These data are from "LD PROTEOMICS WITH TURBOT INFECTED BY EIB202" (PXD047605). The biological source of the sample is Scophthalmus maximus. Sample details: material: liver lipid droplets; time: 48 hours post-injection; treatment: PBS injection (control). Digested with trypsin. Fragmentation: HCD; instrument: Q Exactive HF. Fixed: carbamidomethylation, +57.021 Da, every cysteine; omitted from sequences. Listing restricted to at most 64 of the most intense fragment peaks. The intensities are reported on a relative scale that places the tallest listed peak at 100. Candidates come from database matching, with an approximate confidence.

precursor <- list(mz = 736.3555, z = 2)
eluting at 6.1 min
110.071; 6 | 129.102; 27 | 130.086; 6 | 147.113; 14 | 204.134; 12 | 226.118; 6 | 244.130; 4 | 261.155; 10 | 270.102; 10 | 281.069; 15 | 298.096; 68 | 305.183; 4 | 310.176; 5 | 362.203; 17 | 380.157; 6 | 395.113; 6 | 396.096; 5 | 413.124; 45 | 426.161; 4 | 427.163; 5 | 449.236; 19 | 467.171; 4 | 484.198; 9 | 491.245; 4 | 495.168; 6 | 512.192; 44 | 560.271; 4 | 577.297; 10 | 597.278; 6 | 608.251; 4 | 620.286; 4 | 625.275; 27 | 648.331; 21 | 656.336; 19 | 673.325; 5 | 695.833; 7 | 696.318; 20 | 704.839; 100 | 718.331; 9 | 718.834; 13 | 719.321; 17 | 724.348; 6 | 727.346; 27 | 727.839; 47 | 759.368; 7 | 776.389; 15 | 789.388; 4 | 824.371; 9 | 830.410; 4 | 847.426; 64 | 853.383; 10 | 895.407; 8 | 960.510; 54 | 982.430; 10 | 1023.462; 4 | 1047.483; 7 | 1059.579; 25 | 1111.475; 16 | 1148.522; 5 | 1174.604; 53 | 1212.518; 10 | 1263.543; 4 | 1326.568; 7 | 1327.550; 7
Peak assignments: [(110.07, "imm H"), (129.10, "y1-H2O"), (130.09, "y1-NH3"), (147.11, "y1"), (204.13, "y2"), (270.10, "a2"), (298.10, "b2"), (305.18, "y3"), (362.20, "y4"), (395.11, "b3-H2O"), (413.12, "b3"), (449.24, "y5"), (484.20, "a4"), (512.19, "b4"), (560.27, "y6-NH3"), (577.30, "y6"), (597.28, "a5"), (625.28, "b5"), (648.33, "y7"), (656.34, "y13^2+"), (696.32, "b6"), (727.35, "p-H2O^2+"), (727.84, "p-NH3^2+"), (759.37, "y8-NH3"), (776.39, "y8"), (824.37, "b7"), (847.43, "y9"), (895.41, "b8"), (960.51, "y10"), (1023.46, "b9"), (1059.58, "y11"), (1174.60, "y12")]
Matches:
#1 CHDVIAQAQSGTGK	near certain
Theoretical neutral mass: 1470.6885 Da
Mass error: +5.4 ppm
Matched intensity: 69%
Order not shown by the fragments: none